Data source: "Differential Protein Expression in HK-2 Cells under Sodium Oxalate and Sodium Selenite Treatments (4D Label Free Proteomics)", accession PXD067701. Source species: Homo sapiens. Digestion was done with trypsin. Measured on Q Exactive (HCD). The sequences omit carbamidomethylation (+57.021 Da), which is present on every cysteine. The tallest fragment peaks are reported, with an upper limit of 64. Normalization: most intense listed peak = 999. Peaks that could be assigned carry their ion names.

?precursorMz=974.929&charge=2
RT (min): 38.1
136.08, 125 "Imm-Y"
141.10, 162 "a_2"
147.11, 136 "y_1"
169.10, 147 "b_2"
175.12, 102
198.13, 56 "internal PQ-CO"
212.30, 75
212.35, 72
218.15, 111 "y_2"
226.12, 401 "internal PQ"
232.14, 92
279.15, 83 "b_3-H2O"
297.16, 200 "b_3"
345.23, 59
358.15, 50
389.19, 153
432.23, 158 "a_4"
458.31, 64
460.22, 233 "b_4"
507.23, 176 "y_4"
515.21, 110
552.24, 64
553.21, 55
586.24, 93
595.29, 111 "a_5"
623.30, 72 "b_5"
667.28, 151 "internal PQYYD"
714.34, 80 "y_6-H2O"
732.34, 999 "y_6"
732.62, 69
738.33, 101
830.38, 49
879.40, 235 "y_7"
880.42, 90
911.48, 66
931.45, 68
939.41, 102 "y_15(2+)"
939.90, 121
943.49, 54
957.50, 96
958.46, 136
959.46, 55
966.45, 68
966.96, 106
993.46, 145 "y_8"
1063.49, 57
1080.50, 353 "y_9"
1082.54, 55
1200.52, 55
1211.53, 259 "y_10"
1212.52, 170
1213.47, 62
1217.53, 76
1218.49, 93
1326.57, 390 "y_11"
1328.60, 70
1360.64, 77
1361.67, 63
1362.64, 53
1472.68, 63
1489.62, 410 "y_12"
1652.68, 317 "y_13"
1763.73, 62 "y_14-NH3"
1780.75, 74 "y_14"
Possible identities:
1. APQYYDMSNFPQCEAK (confidence 99%)
Mods: only the fixed ones | Theoretical neutral mass: 1947.8131 Da | Share of listed intensity explained: 66% | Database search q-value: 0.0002 | Protein match: ATP-dependent RNA helicase DHX15 (DHX15, O43143) | Protein positions: 762-777 | Precursor neutral mass: 1947.843 Da | Peptide ends: one end was not made by the enzyme | Order not shown by the fragments: P11-Q12, C13-E14